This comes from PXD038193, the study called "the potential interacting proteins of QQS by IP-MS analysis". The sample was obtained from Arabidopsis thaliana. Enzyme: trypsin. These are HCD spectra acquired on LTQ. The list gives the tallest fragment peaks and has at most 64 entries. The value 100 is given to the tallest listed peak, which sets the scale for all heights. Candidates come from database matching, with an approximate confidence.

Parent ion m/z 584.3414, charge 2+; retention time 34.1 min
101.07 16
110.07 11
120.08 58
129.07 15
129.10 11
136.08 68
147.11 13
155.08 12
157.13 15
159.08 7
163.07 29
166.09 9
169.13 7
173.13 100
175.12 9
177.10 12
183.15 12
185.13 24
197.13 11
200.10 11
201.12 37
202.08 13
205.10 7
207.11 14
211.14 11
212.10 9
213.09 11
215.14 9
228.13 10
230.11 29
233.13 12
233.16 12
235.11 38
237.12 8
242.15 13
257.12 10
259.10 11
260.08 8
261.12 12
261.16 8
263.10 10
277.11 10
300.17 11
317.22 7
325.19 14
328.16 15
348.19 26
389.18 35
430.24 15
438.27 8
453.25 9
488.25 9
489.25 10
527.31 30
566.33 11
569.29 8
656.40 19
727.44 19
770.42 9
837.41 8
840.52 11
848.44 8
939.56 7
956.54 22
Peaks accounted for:
m/z 147.11: y1 +K
m/z 317.22: y3 +LG
m/z 656.40: y6 +PEI
m/z 727.44: y7 +A
m/z 840.52: y8 +I
m/z 129.07: b2 +GA
m/z 200.10: b3 +A
m/z 257.12: b4 +G
m/z 328.16: b5 +A
m/z 129.10: y1-H2O
m/z 101.07: a2
m/z 300.17: a5
Best match: GAAGAIAPEILGK
Confidence in the match: 90%
Modified residues: none
Elemental formula: C52H90N14O16
Calculated monoisotopic mass: 1166.6659 Da
Precursor mass error: +2.0 ppm
Matched intensity: 15%
Cleavages seen: 8 of 12
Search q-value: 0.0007
Measured neutral mass: 1166.668 Da
Peptide ends: one end was not made by the enzyme